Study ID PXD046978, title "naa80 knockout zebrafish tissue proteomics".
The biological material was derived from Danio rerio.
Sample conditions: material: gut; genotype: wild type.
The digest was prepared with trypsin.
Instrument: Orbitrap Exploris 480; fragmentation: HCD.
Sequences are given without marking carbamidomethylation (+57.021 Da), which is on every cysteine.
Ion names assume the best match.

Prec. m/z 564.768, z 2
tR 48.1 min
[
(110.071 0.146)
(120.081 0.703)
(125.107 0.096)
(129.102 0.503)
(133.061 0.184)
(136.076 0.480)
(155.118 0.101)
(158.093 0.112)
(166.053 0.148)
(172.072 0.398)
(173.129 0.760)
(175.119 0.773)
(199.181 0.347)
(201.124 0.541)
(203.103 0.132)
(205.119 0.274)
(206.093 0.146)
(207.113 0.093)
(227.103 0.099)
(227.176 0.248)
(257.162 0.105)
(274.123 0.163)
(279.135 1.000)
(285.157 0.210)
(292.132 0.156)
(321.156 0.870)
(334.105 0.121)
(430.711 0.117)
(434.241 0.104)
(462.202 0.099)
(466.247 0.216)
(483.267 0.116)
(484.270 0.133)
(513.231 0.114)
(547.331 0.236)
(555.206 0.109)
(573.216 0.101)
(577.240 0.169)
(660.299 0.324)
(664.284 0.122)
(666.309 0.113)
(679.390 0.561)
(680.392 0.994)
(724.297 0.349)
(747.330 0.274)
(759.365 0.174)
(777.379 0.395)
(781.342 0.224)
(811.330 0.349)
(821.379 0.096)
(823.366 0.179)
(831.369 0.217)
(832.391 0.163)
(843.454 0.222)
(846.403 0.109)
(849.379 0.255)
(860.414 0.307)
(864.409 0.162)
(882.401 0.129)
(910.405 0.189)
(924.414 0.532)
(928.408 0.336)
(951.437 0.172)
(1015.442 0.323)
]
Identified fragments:
- imm F, 120.081
- a2, 173.129
- b2, 201.124
- y2, 205.119
- int DAM[Oxidation], 334.105
- int KDAM[Oxidation], 462.202
- y6, 666.309
- b7-H2O, 759.365
- b7, 777.379
- y7, 781.342
- b8-CH4SO, 860.414
- y8-CH4SO, 864.409
- y8-H2O, 910.405
- b8, 924.414
- y8, 928.408
- y9-CH4SO, 951.437
- y9, 1015.442
Top hit: LSFDKDAM[Oxidation]VS, probability 99%
PTMs: oxidation on M8 | Molecular formula: C48H77N11O18S | Monoisotopic mass: 1127.5169 Da | Bonds covered: 6 of 9 | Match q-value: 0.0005 | Taxon: Danio rerio | Peptide ends: one end was not made by the enzyme | Residues the ladder does not order: K5-A7, V9-S10